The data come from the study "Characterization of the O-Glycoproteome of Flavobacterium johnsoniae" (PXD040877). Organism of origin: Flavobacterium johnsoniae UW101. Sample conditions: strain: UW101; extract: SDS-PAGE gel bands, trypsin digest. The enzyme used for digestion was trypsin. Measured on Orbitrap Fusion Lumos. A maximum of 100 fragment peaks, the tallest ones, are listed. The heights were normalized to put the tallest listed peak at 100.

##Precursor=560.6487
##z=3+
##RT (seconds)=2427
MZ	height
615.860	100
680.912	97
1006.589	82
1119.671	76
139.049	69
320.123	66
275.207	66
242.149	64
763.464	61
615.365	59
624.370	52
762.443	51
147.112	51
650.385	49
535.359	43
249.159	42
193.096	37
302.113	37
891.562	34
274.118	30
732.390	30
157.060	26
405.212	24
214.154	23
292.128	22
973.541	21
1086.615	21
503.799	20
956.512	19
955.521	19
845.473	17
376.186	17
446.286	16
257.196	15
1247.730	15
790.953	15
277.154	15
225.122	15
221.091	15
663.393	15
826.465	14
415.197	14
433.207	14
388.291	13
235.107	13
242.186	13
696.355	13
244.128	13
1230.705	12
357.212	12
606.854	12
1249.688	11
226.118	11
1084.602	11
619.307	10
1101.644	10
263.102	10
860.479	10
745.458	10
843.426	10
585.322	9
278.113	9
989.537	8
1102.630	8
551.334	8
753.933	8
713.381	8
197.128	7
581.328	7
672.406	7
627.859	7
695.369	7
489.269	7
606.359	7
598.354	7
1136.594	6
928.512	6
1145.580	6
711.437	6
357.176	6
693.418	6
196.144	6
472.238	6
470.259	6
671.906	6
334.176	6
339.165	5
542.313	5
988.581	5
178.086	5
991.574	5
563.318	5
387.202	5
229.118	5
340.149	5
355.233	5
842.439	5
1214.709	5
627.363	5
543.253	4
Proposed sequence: [Acetyl]-GGYLQIDKLDFIKK
Match confidence: 70%
Alternatives: other (30%)
Measured neutral mass: 1678.924 Da
Matched peaks: [(139.049, "b2-H2O"), (147.112, "y1"), (157.060, "b2"), (193.096, "internal GY-CO"), (214.154, "internal LQ-CO"), (221.091, "internal GY"), (229.118, "internal ID"), (235.107, "internal DF-CO"), (242.149, "internal LQ"), (242.186, "internal KL"), (244.128, "internal DK"), (249.159, "internal YL-CO"), (257.196, "y2-H2O"), (263.102, "internal DF"), (275.207, "y2"), (277.154, "internal YL"), (292.128, "a3"), (302.113, "b3-H2O"), (320.123, "b3"), (334.176, "internal GYL"), (355.233, "internal LQI"), (357.176, "internal QID"), (357.212, "internal IDK"), (376.186, "internal LDF"), (388.291, "y3"), (405.212, "a4"), (415.197, "b4-H2O"), (433.207, "b4"), (446.286, "y7^2"), (470.259, "internal LQID"), (472.238, "internal DKLD"), (489.269, "internal LDFI"), (503.799, "y8^2"), (535.359, "y4"), (543.253, "b5-H2O"), (551.334, "y9-H2O^2"), (615.365, "y10-H2O^2"), (615.860, "y10-NH3^2"), (624.370, "y10^2"), (650.385, "y5"), (671.906, "y11-H2O^2"), (672.406, "y11-H2O^2 M+1"), (680.912, "y11^2"), (745.458, "y6-H2O"), (753.933, "y12-NH3^2"), (762.443, "y12^2"), (763.464, "y6"), (790.953, "y13^2"), (891.562, "y7"), (988.581, "y8-H2O"), (1006.589, "y8"), (1119.671, "y9"), (1145.580, "b10"), (1230.705, "y10-NH3"), (1247.730, "y10")]